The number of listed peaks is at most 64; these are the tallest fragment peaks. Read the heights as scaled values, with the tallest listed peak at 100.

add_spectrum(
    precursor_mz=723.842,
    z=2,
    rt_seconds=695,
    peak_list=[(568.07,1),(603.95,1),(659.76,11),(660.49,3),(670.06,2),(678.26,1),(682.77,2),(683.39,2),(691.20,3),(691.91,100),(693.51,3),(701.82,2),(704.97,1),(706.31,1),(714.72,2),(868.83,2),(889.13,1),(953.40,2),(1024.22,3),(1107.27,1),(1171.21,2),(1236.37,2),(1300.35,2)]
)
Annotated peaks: b10 1024.22 | b12 1300.35
Proposed peptide: TYRGM[Oxidation]GSLAAM[Oxidation]EK
Estimated probability: 0.90
Formula: C59H99N17O21S2; Matched intensity: 3%; Protein match: Inosine-5'-monophosphate dehydrogenase (guaB, A0A2T5IIF9); Residues the ladder does not order: T1-A10, M11-E12

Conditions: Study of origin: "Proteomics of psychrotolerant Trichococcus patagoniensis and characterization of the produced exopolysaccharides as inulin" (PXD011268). Sample organism: Trichococcus patagoniensis. Sample conditions: strain: DSM 18806T; material: cells; treatment: growth at 30 °C; extract: French press lysate, in-gel tryptic digest; fraction: gel slice b. Proteolytic enzyme: trypsin. Instrument: LTQ Orbitrap (fragmentation by CID). The fragment scans are low resolution (about ±0.5 m/z).